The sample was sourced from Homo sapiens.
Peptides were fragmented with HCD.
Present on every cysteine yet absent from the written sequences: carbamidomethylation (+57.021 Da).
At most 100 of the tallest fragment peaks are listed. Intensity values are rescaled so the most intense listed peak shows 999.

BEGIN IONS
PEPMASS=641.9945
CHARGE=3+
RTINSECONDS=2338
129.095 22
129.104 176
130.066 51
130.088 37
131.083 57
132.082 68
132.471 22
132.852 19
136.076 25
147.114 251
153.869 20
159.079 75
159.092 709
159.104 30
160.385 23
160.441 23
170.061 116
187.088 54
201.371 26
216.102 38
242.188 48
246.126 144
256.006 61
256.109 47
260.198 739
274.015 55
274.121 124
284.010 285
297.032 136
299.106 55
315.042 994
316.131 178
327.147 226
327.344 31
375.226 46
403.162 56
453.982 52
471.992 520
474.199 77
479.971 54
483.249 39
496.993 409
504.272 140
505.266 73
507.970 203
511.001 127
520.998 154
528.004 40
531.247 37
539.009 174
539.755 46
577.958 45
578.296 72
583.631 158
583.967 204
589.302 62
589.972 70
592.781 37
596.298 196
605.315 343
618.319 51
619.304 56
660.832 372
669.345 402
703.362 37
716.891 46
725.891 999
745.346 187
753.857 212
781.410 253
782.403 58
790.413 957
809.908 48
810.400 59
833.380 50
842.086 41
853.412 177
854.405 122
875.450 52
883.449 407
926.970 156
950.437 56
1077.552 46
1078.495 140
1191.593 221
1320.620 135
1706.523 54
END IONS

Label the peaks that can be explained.
y1-H2O = 129.104, y1-NH3 = 130.088, a2 = 131.083, y1 = 147.114, b2 = 159.079, imm. W = 159.092, internal QS = 216.102, y2-H2O = 242.188, internal SW-CO = 246.126, internal SW-H2O = 256.109, y2 = 260.198, internal SW = 274.121, internal WE = 316.131, b3-H2O = 327.147, y3 = 375.226, internal SWE = 403.162, b4 = 474.199, y4 = 504.272, y8^2 = 505.266, y14^3 = 589.302, y10^2 = 605.315, y15^3 = 618.319, y5 = 619.304, y11-NH3^2 = 660.832, y11^2 = 669.345, y12-H2O^2 = 716.891, y12^2 = 725.891, y13-H2O^2 = 781.410, y13^2 = 790.413, y7 = 853.412, y14^2 = 883.449, y15^2 = 926.970

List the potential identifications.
{"ASWELQSLRPHDEDIK": "99%"}